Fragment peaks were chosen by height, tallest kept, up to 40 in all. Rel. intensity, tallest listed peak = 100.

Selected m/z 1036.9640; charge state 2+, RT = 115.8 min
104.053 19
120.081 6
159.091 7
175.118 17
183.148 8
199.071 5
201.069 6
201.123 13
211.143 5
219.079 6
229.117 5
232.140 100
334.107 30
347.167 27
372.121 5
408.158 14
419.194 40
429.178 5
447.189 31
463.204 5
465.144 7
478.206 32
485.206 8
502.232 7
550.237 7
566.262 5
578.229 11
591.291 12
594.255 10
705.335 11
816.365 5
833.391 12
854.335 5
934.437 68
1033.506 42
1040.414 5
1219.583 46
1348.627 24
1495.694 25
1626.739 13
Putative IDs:
  MSDIMFEWVTQNIMN[Deamidated]GR	very high
Bonds covered: 15 of 16; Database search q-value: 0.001; Source protein: CDP-diacylglycerol--serine O-phosphatidyltransferase PssA (pssA, P23830); Precursor neutral mass: 2071.913 Da; Stretches of unproven order: M1-S2
Peak assignments: imm(M) at 104.053; imm(F) at 120.081; imm(W) at 159.091; y1 at 175.118; b2-H2O at 201.069; int(VT) at 201.123; b2 at 219.079; int(DI) at 229.117; y2 at 232.140; b3 at 334.107; y3 at 347.167; int(MFE) at 408.158; a4 at 419.194; b4-H2O at 429.178; b4 at 447.189; y4 at 478.206; a5 at 550.237; b5 at 578.229; y5 at 591.291; y6 at 705.335; y7-NH3 at 816.365; y7 at 833.391; b7 at 854.335; y8 at 934.437; y9 at 1033.506; b8 at 1040.414; y10 at 1219.583; y11 at 1348.627; y12 at 1495.694; y13 at 1626.739

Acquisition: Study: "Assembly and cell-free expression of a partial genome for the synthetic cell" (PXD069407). Experimental condition: material: cell-free expression reaction (PURE system); time: 16 h at 37 °C; extract: tryptic digest. Digestion protease: trypsin. Data acquired on Q Exactive.